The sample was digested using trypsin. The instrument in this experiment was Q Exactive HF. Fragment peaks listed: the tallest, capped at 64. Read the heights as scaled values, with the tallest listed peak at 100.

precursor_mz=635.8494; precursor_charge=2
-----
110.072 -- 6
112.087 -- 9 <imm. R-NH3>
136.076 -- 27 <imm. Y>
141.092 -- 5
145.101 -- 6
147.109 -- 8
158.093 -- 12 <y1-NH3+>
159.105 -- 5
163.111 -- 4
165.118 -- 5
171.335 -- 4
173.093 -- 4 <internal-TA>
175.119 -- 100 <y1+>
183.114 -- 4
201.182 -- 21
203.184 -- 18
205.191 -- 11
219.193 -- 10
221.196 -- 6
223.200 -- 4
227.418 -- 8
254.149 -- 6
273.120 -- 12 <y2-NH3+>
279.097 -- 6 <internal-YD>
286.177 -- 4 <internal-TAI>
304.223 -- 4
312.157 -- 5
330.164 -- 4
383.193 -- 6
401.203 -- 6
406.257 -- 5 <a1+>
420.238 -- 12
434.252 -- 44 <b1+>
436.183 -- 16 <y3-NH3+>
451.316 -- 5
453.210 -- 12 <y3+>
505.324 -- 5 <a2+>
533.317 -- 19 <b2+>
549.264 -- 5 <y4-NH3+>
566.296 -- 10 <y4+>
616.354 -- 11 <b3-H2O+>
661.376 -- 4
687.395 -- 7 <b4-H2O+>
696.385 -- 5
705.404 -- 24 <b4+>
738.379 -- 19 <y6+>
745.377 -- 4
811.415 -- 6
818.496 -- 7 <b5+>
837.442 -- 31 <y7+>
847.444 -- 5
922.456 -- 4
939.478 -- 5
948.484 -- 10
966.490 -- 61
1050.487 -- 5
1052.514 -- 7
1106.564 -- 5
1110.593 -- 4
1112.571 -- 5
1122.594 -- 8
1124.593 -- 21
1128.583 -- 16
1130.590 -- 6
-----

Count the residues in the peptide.
Residues: 8.

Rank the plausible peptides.
(itraq8)-EVTAIYDR, probability 98%

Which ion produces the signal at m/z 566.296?
For m/z 566.296, the assignment is y4+: the last 4 residues (IYDR), charge 1+.